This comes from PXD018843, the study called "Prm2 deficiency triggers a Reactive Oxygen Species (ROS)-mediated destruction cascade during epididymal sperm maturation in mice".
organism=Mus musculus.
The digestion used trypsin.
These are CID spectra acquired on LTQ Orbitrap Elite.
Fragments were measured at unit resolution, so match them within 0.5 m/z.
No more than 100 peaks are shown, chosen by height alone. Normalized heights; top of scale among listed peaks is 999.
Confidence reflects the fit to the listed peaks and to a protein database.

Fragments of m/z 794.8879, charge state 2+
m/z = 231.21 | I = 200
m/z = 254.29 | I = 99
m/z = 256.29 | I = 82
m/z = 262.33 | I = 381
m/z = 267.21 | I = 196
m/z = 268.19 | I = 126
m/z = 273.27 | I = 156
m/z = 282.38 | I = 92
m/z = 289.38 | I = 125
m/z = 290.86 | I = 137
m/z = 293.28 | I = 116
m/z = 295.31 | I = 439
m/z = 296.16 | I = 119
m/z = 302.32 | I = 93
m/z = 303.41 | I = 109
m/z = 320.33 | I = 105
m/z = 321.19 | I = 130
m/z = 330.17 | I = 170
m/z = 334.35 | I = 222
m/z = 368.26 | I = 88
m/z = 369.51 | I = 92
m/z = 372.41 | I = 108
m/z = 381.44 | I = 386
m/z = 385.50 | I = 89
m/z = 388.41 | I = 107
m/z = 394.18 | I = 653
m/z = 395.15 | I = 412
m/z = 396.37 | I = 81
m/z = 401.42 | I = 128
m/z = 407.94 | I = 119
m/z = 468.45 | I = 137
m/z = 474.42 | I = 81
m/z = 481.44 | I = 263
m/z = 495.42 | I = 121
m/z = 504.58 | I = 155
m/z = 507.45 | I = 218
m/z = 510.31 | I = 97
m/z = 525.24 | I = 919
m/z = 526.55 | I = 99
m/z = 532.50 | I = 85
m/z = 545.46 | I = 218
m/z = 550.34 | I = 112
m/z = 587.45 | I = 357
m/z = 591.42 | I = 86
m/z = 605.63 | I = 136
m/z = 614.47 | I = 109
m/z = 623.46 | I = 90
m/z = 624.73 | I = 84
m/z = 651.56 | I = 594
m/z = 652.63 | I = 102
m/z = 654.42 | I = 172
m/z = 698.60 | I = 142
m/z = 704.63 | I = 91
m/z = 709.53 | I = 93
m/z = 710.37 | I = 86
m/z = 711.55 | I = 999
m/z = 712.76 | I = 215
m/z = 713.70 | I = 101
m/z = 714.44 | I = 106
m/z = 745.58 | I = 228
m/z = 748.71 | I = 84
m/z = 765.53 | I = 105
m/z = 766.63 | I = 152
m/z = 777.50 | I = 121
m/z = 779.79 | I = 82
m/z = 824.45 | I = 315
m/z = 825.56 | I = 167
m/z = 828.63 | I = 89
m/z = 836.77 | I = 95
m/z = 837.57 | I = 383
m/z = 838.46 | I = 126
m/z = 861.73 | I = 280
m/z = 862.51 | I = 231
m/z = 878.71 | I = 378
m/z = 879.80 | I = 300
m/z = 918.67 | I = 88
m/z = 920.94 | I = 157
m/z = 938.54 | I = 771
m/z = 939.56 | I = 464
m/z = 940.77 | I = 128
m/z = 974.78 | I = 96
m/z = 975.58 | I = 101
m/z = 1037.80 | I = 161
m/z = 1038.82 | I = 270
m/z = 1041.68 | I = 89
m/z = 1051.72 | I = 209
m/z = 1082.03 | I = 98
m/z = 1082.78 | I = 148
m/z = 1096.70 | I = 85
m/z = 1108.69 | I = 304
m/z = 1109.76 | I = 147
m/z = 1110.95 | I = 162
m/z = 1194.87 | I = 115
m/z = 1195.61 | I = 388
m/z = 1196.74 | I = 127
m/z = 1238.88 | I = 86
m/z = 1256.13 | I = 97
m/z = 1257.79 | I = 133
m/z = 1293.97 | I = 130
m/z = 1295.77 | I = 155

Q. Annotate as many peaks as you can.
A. 381.44: y3 +YAK | 468.45: y4 +S | 525.24: y5 +G | 654.42: y6 +E | 711.55: y7 +G | 824.45: y8 +L | 938.54: y9 +N | 1051.72: y10 +I | 1108.69: y11 +G | 334.35: b3 +GYI | 481.44: b4 +M(ox) | 651.56: b6 +GI | 765.53: b7 +N | 878.71: b8 +L | 507.45: y5-H2O | 918.67: b9-NH3 | 623.46: a6 | 652.63: b6 M+1 | 825.56: y8 M+1 | 939.56: y9 M+1 | 1109.76: y11 M+1

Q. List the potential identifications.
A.
1. GYIM(ox)GINLGEGSYAK, near certain

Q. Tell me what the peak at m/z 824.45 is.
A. m/z 824.45: y8, the last 8 residues (LGEGSYAK), charge 1+.

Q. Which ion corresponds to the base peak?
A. The m/z 711.55 peak is y7, meaning the last 7 residues (GEGSYAK), charge 1+.

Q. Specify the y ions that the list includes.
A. y3, y4, y5, y6, y7, y8, y9, y10 and y11.